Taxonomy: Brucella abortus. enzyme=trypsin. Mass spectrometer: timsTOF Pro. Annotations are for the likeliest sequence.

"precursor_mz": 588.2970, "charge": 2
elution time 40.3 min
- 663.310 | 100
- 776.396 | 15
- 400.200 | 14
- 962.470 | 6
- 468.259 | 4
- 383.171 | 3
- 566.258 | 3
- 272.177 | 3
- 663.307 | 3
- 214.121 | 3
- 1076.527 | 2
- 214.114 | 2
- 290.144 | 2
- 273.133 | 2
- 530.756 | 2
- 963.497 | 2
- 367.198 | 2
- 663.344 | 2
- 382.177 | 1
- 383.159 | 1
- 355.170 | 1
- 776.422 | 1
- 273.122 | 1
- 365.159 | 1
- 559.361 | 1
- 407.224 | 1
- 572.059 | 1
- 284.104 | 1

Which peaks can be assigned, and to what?
y2 +DR (290.144), y4 +FE (566.258), y5 +P (663.310), y6 +I (776.396), y7 +W (962.470), y8 +N (1076.527), b2 +VN (214.121), b3 +W (400.200), y2-NH3 (273.122), b3-NH3 (383.171)

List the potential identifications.
VNWIPFEDR
Reliability: confident

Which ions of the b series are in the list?
b2 and b3.

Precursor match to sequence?
Referenced to the computed m/z of 588.2958, the error is +2.0 ppm.